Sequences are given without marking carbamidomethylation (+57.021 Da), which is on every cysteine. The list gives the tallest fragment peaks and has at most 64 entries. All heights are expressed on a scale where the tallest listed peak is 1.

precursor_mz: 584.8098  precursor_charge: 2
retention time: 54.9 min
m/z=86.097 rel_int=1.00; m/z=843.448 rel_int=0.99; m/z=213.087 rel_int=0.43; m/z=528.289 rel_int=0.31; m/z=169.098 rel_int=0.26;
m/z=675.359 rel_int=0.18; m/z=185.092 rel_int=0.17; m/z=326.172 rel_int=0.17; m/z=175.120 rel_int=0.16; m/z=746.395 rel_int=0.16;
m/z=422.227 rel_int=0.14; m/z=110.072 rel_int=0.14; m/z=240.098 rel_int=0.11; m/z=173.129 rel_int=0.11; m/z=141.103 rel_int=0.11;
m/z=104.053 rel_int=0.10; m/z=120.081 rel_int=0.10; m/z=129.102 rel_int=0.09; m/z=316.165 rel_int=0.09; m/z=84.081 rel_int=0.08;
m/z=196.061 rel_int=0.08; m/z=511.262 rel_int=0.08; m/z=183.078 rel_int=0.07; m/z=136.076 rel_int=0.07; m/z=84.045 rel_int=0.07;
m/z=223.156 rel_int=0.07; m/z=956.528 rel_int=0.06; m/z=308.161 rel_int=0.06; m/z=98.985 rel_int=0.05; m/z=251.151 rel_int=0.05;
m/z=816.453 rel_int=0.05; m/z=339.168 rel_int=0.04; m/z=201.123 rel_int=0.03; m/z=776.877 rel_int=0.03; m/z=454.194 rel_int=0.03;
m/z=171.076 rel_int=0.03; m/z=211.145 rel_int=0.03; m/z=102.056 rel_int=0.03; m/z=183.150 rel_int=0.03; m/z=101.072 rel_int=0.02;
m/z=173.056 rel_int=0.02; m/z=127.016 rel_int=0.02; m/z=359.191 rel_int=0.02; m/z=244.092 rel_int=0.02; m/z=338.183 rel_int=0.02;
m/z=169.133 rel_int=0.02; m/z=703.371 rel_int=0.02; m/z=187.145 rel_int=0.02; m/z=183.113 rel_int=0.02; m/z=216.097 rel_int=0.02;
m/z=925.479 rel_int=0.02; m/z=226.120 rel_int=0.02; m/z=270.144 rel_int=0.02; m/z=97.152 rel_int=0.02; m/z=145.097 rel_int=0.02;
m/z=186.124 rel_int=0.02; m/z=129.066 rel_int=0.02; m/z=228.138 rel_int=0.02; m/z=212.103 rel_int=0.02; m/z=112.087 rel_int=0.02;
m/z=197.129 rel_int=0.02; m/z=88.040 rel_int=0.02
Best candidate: DPLPAFPQQR (0.99)
Formula: C53H81N15O15; Precursor error: +1.2 ppm; Intensity explained: 74%; Bonds covered: 6 of 9; Protein's organism: Paracoccus denitrificans; Precursor neutral mass: 1167.605 Da; Order not shown by the fragments: D1-P2, P7-Q9
What each peak is: imm Q-NH3 at 84.045 | imm L/I at 86.097 | a1 at 88.040 | imm Q at 101.072 | imm R-NH3 at 112.087 | imm F at 120.081 | int PA-CO at 141.103 | int PA at 169.098 | y1 at 175.120 | int PL-CO at 183.150 | a2 at 185.092 | int PL at 211.145 | b2 at 213.087 | int PQ at 226.120 | b3-H2O at 308.161 | int PAF at 316.165 | b3 at 326.172 | y5++ at 338.183 | y7++ at 422.227 | y4-NH3 at 511.262 | y4 at 528.289 | y5 at 675.359 | y6 at 746.395 | y7 at 843.448 | y8 at 956.528

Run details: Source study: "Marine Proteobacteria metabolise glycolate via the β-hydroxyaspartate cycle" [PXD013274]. Biological source: Paracoccus denitrificans PD1222. Sample details: strain: PD1222; material: cells; time: mid-exponential phase; extract: SDS lysate, tryptic peptides (SP3). The digest was prepared with trypsin. Source instrument: Q Exactive.